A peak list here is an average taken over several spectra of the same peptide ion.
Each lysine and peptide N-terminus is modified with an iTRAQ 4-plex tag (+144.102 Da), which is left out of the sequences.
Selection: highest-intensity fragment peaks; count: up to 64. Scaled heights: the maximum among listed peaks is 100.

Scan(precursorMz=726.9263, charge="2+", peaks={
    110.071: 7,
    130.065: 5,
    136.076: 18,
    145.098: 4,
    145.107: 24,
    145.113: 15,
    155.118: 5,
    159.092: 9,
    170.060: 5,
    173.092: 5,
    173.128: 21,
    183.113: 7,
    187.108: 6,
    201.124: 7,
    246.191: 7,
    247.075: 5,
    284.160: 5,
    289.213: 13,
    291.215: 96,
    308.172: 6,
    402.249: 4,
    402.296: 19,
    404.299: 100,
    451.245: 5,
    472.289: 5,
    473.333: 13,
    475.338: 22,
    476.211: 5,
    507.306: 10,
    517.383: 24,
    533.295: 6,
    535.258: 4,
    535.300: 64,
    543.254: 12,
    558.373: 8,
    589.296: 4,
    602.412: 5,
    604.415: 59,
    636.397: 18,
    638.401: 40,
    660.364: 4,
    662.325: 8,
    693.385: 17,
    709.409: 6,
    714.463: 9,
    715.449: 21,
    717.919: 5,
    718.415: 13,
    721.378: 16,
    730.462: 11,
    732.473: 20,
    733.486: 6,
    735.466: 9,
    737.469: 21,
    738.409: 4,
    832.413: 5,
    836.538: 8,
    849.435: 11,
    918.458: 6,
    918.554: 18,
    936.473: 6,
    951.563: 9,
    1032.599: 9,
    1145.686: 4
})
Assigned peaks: 404.299 -> y2+ | 291.215 -> y1+ | 535.300 -> b3+ | 604.415 -> y4+ | 145.107 -> whole tag | 517.383 -> y3+ | 715.449 -> y5-NH3+ | 173.128 -> int(SI-CO) | 732.473 -> y5+ | 136.076 -> immonium Y | 918.554 -> y6+ | 693.385 -> a4+ | 721.378 -> b4+ | 718.415 -> p-NH3++ | 849.435 -> b5+ | 507.306 -> a3+ | 1032.599 -> y7+ | 159.092 -> immonium W | 714.463 -> y5-H2O+ | 183.113 -> int(SI-H2O) | 201.124 -> int(SI) | 308.172 -> b1+ | 918.458 -> b6-H2O+ | 936.473 -> b6+ | 733.486 -> y5+ isotope | 717.919 -> p-H2O++ | 832.413 -> b5-NH3+ | 1145.686 -> y8+
Peptide call: YLNWQSILK
Confidence in the match: 0.99
Modifications: only the fixed ones
Cleavages seen: 8 of 8
Stretches of unproven order: none

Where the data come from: The origin of the sample is Plasmodium falciparum. Peptide fragmentation: HCD.